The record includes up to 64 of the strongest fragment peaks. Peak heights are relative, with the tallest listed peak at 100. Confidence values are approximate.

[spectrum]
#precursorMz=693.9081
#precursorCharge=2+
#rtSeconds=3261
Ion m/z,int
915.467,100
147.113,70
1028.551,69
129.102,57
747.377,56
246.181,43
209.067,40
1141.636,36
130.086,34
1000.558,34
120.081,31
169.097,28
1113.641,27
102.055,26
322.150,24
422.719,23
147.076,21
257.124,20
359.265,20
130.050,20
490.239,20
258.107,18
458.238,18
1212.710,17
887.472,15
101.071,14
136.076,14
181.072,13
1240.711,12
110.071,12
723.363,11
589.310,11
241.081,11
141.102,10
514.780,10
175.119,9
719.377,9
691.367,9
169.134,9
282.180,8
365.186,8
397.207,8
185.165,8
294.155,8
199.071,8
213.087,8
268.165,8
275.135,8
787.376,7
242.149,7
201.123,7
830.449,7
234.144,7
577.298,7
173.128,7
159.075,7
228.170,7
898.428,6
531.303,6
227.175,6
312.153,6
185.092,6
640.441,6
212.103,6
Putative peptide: RGAFVSEPAILVK
ID confidence: high
Other candidates: nothing close
Modified residues: none; Theoretical neutral mass: 1385.8031 Da; Error: -1.0 ppm; Measured neutral mass: 1385.802 Da; Residues the ladder does not order: R1-V5, S6-E7
What each peak is: {"b9": 915.467, "y1": 147.113, "b10": 1028.551, "y1-H2O": 129.102, "b7": 747.377, "y2": 246.181, "b11": 1141.636, "y1-NH3": 130.086, "a10": 1000.558, "imm(F)": 120.081, "int PA": 169.097, "a11": 1113.641, "imm(E)": 102.055, "b8^2+": 422.719, "y3": 359.265, "b9^2+": 458.238, "a12": 1212.710, "a9": 887.472, "b12": 1240.711, "int PA-CO": 141.102, "b10^2+": 514.780, "a7": 719.377, "int PAI": 282.180, "b7-H2O^2+": 365.186, "y2-H2O": 228.170, "b5": 531.303, "int IL": 227.175, "y6": 640.441}

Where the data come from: Organism(s): Drosophila melanogaster. The digesting enzyme was trypsin. Fragmentation: HCD; instrument: Q Exactive.